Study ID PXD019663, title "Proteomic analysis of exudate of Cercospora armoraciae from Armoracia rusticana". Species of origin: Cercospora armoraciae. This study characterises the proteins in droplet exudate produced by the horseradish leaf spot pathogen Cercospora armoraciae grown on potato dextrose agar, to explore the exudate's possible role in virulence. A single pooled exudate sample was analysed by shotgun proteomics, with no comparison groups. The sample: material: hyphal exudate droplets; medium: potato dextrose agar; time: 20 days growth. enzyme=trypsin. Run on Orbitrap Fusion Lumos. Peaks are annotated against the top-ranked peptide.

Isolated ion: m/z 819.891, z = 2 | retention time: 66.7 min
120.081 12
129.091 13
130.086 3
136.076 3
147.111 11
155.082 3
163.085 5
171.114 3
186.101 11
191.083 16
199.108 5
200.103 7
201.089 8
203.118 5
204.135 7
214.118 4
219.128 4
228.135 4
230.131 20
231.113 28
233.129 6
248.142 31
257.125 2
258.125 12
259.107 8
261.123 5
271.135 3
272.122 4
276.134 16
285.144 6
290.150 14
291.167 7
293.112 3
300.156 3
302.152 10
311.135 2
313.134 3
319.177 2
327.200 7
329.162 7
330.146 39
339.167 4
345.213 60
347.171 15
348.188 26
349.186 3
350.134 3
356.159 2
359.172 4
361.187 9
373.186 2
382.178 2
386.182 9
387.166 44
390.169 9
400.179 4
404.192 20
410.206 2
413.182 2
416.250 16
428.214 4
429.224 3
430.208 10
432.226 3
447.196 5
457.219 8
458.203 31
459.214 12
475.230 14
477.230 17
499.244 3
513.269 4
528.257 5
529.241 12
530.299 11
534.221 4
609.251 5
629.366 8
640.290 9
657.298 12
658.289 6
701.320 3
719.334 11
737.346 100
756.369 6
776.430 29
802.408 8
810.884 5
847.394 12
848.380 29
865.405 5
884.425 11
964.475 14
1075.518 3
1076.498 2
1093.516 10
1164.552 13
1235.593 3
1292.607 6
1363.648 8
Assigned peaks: 737.346 y7, 387.166 b4-NH3, 330.146 b3-NH3, 458.203 b5-NH3, 248.142 a2, 848.380 y8-NH3, 348.188 y4, 404.192 b4, 477.230 y5, 276.134 b2, 347.171 b3, 964.475 y9, 475.230 b5, 1164.552 y11, 120.081 imm F, 529.241 b6-NH3, 258.125 b2-H2O, 657.298 b7-H2O, 847.394 y8-H2O, 147.111 y1, 884.425 b9-H2O, 719.334 y7-H2O, 1093.516 y10, 640.290 y6, 386.182 b4-H2O, 457.219 b5-H2O, 259.107 b2-NH3, 201.089 int(AE), 1363.648 y14, 200.103 int(AGA), 204.135 y2, 291.167 y3, 329.162 b3-H2O, 756.369 b8-H2O, 658.289 b7-NH3, 233.129 int(PY-CO), 1292.607 y13, 261.123 int(PY), 865.405 y8, 528.257 b6-H2O, 810.884 parent-H2O^2+, 534.221 int(PYEGS), 428.214 int(AEVQ), 228.135 int(VQ), 272.122 int(AAE), 130.086 y1-NH3, 293.112 int(YE), 136.076 imm Y, 300.156 int(AEV), 1235.593 y12, 350.134 int(YEG), 319.177 a3, 1076.498 y10-NH3
Potential peptides:
1. QFAGAAEVQPYEGSGK | confident
Formula: C72H107N19O25; Monoisotopic mass: 1637.7686 Da; Share of listed intensity explained: 63%; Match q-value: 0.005; Cleavage: one end was not made by the enzyme; Order not fixed by the main ion series: Q1-F2